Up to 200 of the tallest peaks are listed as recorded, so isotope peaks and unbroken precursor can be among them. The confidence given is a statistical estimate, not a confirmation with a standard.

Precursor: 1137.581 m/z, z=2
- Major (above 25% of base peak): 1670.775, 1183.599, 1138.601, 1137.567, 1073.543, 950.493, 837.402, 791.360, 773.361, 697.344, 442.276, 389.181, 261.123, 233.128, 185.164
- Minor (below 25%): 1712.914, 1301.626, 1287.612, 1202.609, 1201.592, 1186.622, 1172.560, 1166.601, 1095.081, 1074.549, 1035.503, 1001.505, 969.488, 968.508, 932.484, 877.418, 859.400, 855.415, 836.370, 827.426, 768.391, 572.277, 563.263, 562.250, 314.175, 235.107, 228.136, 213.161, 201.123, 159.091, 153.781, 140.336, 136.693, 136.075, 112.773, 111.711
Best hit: DVVM(+15.99)TQTPLSLPVSLGDQASIS
Confidence: very likely, 90%
Theoretical neutral mass: 2273.1461 Da | Stretches of unproven order: D1-V3, M4-T5, Q6-T7, P8-L9, P12-V13, S14-S22
Peaks accounted for:
201.123: y_2-18
314.175: b_3
562.250: b_5
773.361: b_7-18
791.360: b_7
859.400: y_9-18
877.418: y_9
1001.505: b_9
1073.543: y_11
1074.549: y_11 M+1
1183.599: b_11-18
1186.622: y_12
1201.592: b_11
1712.914: y_17

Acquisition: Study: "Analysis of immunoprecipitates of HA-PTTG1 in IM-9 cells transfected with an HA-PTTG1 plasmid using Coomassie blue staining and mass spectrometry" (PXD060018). The sample originates from Homo sapiens. Sample details: strain: IM-9; material: cells; genotype: overexpression of HA-PTTG1; treatment: anti-HA immunoprecipitation (bait HA-PTTG1); extract: anti-HA agarose immunoprecipitate, SDS-PAGE gel bands. The enzyme used for digestion was trypsin. Setup: LTQ Orbitrap, HCD.